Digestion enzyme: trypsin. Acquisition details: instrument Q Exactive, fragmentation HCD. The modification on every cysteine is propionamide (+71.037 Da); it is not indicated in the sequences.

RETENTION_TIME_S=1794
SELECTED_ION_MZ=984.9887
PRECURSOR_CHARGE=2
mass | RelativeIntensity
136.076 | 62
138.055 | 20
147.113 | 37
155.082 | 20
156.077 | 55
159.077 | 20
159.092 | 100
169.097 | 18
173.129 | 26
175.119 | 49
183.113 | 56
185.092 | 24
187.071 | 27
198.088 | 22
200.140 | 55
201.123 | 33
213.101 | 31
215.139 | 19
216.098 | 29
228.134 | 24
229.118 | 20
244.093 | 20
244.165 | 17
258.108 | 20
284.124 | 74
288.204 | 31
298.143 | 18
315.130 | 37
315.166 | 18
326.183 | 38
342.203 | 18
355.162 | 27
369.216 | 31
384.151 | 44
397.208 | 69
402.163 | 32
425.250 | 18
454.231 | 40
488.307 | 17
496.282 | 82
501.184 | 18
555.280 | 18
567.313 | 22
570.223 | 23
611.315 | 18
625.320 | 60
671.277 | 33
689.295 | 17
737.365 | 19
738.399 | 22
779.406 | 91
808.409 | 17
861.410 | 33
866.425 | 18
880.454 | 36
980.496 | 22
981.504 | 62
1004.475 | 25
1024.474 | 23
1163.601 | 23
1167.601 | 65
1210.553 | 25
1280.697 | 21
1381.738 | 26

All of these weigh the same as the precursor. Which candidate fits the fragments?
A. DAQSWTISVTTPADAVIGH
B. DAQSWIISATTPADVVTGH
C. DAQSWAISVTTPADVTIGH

Pick A, DAQSWTISVTTPADAVIGH. Number of matched b and y ions: 15 for A, 6 for B and 7 for C.

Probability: 99%
Explained peaks: 156.077 y(1), 159.077 a(2), 159.092 imm W, 169.097 int. PA, 173.129 int. IS-CO, 183.113 int. IS-H2O, 187.071 b(2), 198.088 int. QS-H2O, 201.123 int. IS, 213.101 y(2), 215.139 int. TI, 216.098 int. QS, 258.108 int. ADA, 284.124 int. PAD, 315.130 b(3), 326.183 y(3), 355.162 int. PADA, 384.151 b(4)-H2O, 402.163 b(4), 425.250 y(4), 454.231 int. PADAV, 567.313 int. PADAVI, 611.315 y(6), 671.277 b(6)-H2O, 689.295 b(6), 779.406 y(8), 880.454 y(9), 981.504 y(10), 1167.601 y(12), 1280.697 y(13), 1381.738 y(14)